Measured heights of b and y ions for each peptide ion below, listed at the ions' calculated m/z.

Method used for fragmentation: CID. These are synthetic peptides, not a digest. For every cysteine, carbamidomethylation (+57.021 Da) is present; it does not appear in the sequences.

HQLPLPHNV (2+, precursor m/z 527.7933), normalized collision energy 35
(232.129, 6) y2
(238.634, 1) b4^2
(266.125, 30) b2
(290.166, 1) y5^2
(295.176, 1) b5^2
(338.692, 5) y6^2
(369.188, 6) y3
(379.209, 31) b3
(395.235, 1) y7^2
(412.232, 37) b7^2
(459.264, 4) y8^2
(466.241, 49) y4
(469.254, 100) b8^2
(476.262, 1) b4
(579.325, 3) y5
(589.346, 47) b5
(676.378, 51) y6
(686.398, 9) b6
(789.462, 46) y7
(823.457, 14) b7
(917.520, 8) y8
(937.500, 1) b8

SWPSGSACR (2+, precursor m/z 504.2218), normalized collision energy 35
(175.119, 6) y1
(247.113, 7) y4^2
(274.119, 45) b2
(319.140, 18) y6^2
(335.150, 1) y2
(367.666, 100) y7^2
(371.171, 2) b3
(406.187, 4) y3
(458.203, 5) b4
(460.706, 15) y8^2
(493.219, 2) y4
(515.225, 1) b5
(550.240, 3) y5
(602.257, 2) b6
(637.272, 3) y6
(673.294, 1) b7
(734.325, 97) y7
(833.325, 6) b8

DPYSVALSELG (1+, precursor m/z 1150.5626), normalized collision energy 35
(376.150, 1) b3
(405.198, 1) y4
(463.182, 1) b4
(518.282, 2) y5
(562.251, 1) b5
(589.319, 1) y6
(633.288, 8) b6
(688.388, 1) y7
(746.372, 27) b7
(775.420, 1) y8
(833.404, 13) b8
(938.483, 1) y9
(962.447, 32) b9
(1035.536, 1) y10
(1075.531, 100) b10

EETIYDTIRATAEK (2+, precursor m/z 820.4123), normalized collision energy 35
(259.092, 5) b2
(276.155, 6) y2
(347.193, 12) y3
(360.140, 9) b3
(445.259, 10) y8^2
(448.240, 9) y4
(473.224, 4) b4
(519.277, 14) y5
(561.277, 4) b9^2
(584.304, 16) y10^2
(596.796, 3) b10^2
(636.288, 7) b5
(640.846, 29) y11^2
(647.320, 3) b11^2
(675.378, 35) y6
(691.370, 100) y12^2
(747.360, 12) b13^2
(751.314, 12) b6
(755.891, 32) y13^2
(788.462, 88) y7
(852.362, 3) b7
(889.510, 72) y8
(965.446, 2) b8
(1004.537, 56) y9
(1121.547, 19) b9
(1167.600, 91) y10
(1192.584, 11) b10
(1280.684, 9) y11
(1293.632, 25) b11
(1364.669, 22) b12
(1381.732, 9) y12
(1493.712, 36) b13
(1510.775, 1) y13